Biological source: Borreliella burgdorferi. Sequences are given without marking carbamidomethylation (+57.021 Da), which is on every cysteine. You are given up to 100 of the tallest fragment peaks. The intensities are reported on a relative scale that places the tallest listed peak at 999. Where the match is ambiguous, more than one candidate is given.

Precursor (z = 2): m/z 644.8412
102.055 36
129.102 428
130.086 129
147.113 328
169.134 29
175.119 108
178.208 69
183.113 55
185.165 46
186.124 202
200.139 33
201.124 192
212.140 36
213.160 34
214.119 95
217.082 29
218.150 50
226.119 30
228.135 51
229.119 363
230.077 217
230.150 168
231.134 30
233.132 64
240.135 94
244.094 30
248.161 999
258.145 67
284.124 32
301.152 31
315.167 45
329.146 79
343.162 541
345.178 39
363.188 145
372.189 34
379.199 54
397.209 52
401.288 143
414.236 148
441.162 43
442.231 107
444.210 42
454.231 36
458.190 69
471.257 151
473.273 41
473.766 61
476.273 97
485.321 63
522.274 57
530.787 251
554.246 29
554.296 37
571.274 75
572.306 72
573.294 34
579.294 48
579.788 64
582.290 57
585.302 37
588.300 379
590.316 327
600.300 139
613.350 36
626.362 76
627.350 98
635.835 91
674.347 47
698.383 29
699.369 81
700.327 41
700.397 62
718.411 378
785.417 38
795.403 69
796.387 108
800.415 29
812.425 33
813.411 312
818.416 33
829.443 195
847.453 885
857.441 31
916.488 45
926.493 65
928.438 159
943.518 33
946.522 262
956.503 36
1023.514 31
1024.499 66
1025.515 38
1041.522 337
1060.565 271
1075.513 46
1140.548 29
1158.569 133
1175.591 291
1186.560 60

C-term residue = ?
Lysine, i.e. K.

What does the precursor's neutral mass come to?
1287.668 Da [(m/z − 1.00728) × 2].

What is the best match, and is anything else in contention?
IDNVEKNLN[Deamidated]TK, 99%

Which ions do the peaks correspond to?
147.11 [y(1)+], 248.16 [y(2)+], 363.19 [y(3)+], 476.27 [y(4)+], 590.32 [y(5)+], 718.41 [y(6)+], 847.45 [y(7)+], 946.52 [y(8)+], 473.77 [y(8)++], 1060.57 [y(9)+], 530.79 [y(9)++], 1175.59 [y(10)+], 588.30 [y(10)++], 229.12 [b(2)+], 343.16 [b(3)+], 442.23 [b(4)+], 571.27 [b(5)+], 699.37 [b(6)+], 813.41 [b(7)+], 926.49 [b(8)+], 1041.52 [b(9)+], 129.10 [y(1)-H2O+], 130.09 [y(1)-NH3+], 230.15 [y(2)-H2O+], 231.13 [y(2)-NH3+], 345.18 [y(3)-H2O+], 572.31 [y(5)-H2O+], 573.29 [y(5)-NH3+], 700.40 [y(6)-H2O+], 829.44 [y(7)-H2O+], 522.27 [y(9)-NH3++], 1158.57 [y(10)-NH3+], 579.29 [y(10)-H2O++], 579.79 [y(10)-NH3++], 554.25 [b(5)-NH3+], 795.40 [b(7)-H2O+], 796.39 [b(7)-NH3+], 1023.51 [b(9)-H2O+], 1024.50 [b(9)-NH3+], 201.12 [a(2)+], 315.17 [a(3)+], 414.24 [a(4)+], 785.42 [a(7)+], 635.84 [prec-H2O++], 186.12 [internal NV-CO], 200.14 [internal NL-CO], 214.12 [internal NV], 217.08 [internal N[Deamidated]T], 228.14 [internal NL], 230.08 [internal DN], 240.14 [internal EK-H2O], 258.15 [internal EK], 329.15 [internal DNV], 372.19 [internal EKN], 444.21 [internal NLN[Deamidated]T], 458.19 [internal DNVE], 471.26 [internal NVEK], 102.06 [immonium E], 1025.52 [b(9)-NH3+ M+1]

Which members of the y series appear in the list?
y1, y2, y3, y4, y5, y6, y7, y8, y9 and y10.

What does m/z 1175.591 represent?
m/z 1175.591 corresponds to y(10)+, i.e. the last 10 residues (DNVEKNLNTK), charge 1+.

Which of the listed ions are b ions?
b2, b3, b4, b5, b6, b7, b8 and b9.

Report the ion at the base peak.
Ion y(2)+ is the peak at m/z 248.161: the last 2 residues (TK), charge 1+.